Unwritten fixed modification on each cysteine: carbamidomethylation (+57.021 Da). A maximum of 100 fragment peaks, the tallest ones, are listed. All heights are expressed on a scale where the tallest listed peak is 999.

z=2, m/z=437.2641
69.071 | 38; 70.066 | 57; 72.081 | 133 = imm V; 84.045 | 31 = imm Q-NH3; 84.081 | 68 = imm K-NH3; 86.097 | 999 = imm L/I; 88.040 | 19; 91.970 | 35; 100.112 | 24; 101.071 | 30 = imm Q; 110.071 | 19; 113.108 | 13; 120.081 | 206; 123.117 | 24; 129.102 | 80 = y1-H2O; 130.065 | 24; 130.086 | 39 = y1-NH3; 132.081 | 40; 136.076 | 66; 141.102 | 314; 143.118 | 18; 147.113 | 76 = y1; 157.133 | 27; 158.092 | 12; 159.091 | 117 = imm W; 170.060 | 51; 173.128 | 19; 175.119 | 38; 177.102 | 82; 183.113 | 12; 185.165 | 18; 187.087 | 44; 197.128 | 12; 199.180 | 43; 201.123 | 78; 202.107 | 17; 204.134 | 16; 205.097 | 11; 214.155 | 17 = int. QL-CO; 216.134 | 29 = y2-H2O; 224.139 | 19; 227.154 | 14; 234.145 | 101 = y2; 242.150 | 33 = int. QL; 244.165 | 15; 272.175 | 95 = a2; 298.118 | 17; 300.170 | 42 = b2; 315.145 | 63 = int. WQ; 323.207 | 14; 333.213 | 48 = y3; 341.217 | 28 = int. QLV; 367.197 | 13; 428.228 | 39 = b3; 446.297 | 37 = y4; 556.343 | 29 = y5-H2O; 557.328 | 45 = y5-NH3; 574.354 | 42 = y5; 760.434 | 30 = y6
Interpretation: IWQLVSK
Confidence in the match: 99%
Mods: none | Mass error: +1.9 ppm | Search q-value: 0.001 | Precursor neutral mass: 872.514 Da | Stretches of unproven order: none

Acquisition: The digesting enzyme was trypsin. For these measurements the instrument was Q Exactive and fragmentation was done by HCD.